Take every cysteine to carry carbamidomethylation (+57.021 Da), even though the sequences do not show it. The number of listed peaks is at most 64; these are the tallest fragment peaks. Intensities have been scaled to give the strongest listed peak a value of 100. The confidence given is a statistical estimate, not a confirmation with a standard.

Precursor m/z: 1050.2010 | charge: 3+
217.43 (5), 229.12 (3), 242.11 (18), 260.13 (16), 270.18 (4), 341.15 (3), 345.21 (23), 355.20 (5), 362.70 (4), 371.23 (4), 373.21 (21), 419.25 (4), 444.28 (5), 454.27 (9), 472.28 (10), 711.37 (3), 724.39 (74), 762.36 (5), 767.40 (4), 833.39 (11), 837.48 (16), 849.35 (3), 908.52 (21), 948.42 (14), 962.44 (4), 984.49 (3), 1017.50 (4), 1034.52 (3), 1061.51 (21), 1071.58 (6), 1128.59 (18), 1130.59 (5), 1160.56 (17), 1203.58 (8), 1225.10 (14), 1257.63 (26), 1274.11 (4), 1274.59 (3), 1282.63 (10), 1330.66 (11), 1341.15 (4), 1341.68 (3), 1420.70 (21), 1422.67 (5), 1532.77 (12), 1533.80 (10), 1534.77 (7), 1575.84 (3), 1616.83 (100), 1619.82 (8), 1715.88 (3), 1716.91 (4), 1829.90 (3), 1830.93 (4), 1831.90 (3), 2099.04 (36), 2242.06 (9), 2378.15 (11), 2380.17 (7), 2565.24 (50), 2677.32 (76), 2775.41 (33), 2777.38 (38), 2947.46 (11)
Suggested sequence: TTGIVLDAGD(-18.01)GVTHNVPVYEGYALPHAIMR
P(correct): 80%
Other candidates: other [20%]
Annotation: 419.25: y3; 724.39: y6; 362.70: y6++; 837.48: y7; 908.52: y8; 1071.58: y9; 1128.59: y10; 1257.63: y11; 1420.70: y12; 1616.83: y14; 1715.88: y15; 1829.90: y16; 1034.52: y18++; 2378.15: y22; 1225.10: y23++; 1282.63: y24++; 2677.32: y25; 260.13: b3; 373.21: b4; 472.28: b5; 1532.77: b16; 1274.11: y24-NH3++; 1330.66: y25-NH3++; 242.11: b3-H2O; 355.20: b4-H2O; 454.27: b5-H2O; 345.21: a4; 444.28: a5; 229.12: int(LD); 270.18: int(GIV); 371.23: int(TGIV)

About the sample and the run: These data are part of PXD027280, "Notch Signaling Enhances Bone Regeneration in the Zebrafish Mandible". The biological source of the sample is Danio rerio. The sample: material: regenerating mandible tissue. Protein digestion was performed with trypsin. Analysis was carried out on Q Exactive HF. Peaks come from MaxQuant's processed lists, in which most multiply charged fragments are given as 1+.